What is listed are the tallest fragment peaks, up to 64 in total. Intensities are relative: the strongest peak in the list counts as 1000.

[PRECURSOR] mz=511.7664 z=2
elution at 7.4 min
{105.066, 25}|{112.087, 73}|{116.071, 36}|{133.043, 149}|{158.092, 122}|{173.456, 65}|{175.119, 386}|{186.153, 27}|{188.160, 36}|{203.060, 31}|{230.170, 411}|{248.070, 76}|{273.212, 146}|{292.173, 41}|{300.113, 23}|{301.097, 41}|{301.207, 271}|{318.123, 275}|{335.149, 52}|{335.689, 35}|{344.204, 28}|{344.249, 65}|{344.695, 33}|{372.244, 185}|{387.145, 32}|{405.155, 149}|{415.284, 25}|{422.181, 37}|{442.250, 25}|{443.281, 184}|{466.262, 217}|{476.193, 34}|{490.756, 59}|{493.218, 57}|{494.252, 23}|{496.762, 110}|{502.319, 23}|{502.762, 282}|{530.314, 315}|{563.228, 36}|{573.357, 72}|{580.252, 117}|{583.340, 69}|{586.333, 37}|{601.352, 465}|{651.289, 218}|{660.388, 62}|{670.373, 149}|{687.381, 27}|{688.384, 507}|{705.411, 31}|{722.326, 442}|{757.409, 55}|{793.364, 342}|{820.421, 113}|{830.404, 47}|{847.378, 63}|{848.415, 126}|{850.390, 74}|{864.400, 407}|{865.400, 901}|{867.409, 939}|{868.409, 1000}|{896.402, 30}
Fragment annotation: y(1) +R = 175.119, y(2) +C(+57.02) = 335.149, y(3) +S = 422.181, y(4) +A = 493.218, y(5) +S = 580.252, y(6) +A = 651.289, y(7) +A = 722.326, b(1) +(+229.16)-A = 301.207, b(2) +A = 372.244, b(3) +A = 443.281, b(4) +S = 530.314, b(5) +A = 601.352, b(6) +S = 688.384, b(7) +C(+57.02) = 848.415, y(1)-NH3 = 158.092, y(2)-NH3 = 318.123, y(3)-NH3 = 405.155, y(4)-NH3 = 476.193, y(5)-NH3 = 563.228, b(5)-H2O = 583.340, b(6)-H2O = 670.373, b(7)-H2O = 830.404, a(1) = 273.212, a(2) = 344.249, a(3) = 415.284, a(4) = 502.319, a(5) = 573.357, a(6) = 660.388, a(7) = 820.421, parent-H2O++ = 502.762, SC(+57.02) internal = 248.070, R-NH3 immonium = 112.087, C(cam) immonium = 133.043, intact tag = 230.170
Rank 1: (+229.16)-AAASASC(+57.02)R
Certainty: 99%
Next best: -
Theoretical neutral mass: 1021.5178 Da; Error: +0.5 ppm; Share of listed intensity explained: 54%; Cleavages seen: 7 of 7; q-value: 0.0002; Source protein: Ethanolamine kinase 2 (ETNK2, Q9NVF9); Location: 33-40; Species: Homo sapiens; Neutral mass: 1021.518 Da; Order not fixed by the main ion series: none

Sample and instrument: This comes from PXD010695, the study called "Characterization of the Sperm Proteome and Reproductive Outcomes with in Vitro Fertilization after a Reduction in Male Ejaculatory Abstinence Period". The specimen is from Homo sapiens. Experimental condition: material: sperm from semen; clinical group: normal. Proteins were digested with trypsin. Fragmentation by HCD; spectra measured on Orbitrap Fusion.